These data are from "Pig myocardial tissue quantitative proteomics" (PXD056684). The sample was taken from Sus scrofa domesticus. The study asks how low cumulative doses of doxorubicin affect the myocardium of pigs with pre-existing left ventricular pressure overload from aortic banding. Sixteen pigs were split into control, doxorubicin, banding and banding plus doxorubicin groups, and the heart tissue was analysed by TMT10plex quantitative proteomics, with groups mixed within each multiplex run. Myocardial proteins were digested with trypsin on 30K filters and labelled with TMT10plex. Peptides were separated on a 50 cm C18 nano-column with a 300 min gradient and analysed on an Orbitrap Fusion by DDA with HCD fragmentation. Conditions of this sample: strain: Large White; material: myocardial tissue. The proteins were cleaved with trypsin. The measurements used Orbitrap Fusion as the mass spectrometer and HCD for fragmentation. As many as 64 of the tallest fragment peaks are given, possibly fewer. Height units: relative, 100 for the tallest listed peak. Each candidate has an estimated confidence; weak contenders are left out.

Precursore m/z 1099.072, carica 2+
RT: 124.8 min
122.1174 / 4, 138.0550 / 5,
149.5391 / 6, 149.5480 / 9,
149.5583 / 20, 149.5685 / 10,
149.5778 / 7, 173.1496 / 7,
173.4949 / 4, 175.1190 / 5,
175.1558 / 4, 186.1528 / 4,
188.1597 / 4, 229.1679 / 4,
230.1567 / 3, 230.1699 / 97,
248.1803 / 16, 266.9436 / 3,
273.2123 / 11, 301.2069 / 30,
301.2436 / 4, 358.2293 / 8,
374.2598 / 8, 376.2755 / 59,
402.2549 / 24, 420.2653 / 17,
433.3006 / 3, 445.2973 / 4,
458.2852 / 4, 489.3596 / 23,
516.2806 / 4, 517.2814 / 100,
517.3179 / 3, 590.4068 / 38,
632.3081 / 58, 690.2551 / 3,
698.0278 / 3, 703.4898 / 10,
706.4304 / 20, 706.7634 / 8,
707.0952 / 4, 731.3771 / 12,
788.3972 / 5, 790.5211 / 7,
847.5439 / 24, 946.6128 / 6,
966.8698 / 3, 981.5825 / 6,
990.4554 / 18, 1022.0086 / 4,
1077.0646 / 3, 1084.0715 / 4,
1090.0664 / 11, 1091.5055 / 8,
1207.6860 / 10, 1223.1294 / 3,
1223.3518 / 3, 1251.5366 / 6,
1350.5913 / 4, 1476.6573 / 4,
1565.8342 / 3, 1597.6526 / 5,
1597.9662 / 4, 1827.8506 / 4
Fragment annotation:
m/z 376.28: y1 +K[TMT6plex]
m/z 489.36: y2 +L
m/z 590.41: y3 +T
m/z 703.49: y4 +I
m/z 790.52: y5 +S
m/z 847.54: y6 +G
m/z 946.61: y7 +V
m/z 1207.69: y9 +TC[Carbamidomethyl]
m/z 1565.83: y13
m/z 301.21: b1 +[TMT6plex]-A
m/z 402.25: b2 +T
m/z 517.28: b3 +N[Deamidated]
m/z 632.31: b4 +D
m/z 731.38: b5 +V
m/z 788.40: b6 +G
m/z 990.46: b8 +SD
m/z 1091.51: b9 +T
m/z 1251.54: b10 +C[Carbamidomethyl]
m/z 1350.59: b11 +V
m/z 1476.66: b13-H2O
m/z 273.21: a1
m/z 374.26: a2
m/z 1090.07: parent-H2O²⁺
m/z 230.17: whole tag
Likeliest peptide: [TMT6plex]-ATN[Deamidated]DVGSDTC[Carbamidomethyl]VGSITLK[TMT6plex] (prob. 0.99)
Modifications: a TMT 6/10/11-plex tag on the N-terminus, deamidation on N3, carbamidomethylation on C10 and a TMT 6/10/11-plex tag on K17; Formula: C86[13C]8H159N21[15N]2O34S; Calculated mass: 2196.1350 Da; Cleavages seen: 15 of 16; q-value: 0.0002; Order not shown by the fragments: S7-D8